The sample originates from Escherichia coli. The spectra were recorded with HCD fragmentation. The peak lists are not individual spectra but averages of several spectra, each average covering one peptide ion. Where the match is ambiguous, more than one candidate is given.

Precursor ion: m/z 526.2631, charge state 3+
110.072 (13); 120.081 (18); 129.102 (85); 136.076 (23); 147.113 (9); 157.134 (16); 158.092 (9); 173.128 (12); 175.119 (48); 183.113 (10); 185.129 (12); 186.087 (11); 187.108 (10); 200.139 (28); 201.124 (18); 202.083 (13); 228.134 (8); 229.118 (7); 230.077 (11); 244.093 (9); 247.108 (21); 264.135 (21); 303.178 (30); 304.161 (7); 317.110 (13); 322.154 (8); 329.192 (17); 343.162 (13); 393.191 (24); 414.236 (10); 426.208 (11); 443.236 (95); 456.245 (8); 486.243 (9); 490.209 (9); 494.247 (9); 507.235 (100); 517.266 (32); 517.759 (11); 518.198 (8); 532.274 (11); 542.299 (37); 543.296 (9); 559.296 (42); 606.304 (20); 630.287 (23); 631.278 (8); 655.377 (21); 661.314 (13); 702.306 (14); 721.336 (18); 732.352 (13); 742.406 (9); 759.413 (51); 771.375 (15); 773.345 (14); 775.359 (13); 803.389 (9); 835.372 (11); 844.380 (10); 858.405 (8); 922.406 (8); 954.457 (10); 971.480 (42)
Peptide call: AKVDQLSNDVNAM[Oxidation]R
Posterior probability: 0.99
Mods: oxidation on M13; Elemental formula: C63H109N21O24S; Intensity explained: 49%; Protein match: Major outer membrane lipoprotein Lpp (lpp, P69776); Position in protein: 39-52; Order not shown by the fragments: A1-K2, V3-D4
Annotated peaks: y4 507.235, y4-CH4SO 443.236, y1 175.119, b9 971.480, b5 542.299, b2 200.139, y3 393.191, b6 655.377, y5 606.304, y6 721.336, y3-CH4SO 329.192, y7-CH4SO 771.375, internal-VDQ 343.162, internal-SND 317.110, y7 835.372, b2-NH3 183.113, b9-NH3 954.457, b4 414.236, b7 742.406, b9^2+ 486.243, y1-NH3 158.092, b5 13C 543.296, y4-NH3 490.209, y11-NH3^2+ 631.278, internal-VDQL 456.245, y8-CH4SO 858.405, y8 922.406, y2 322.154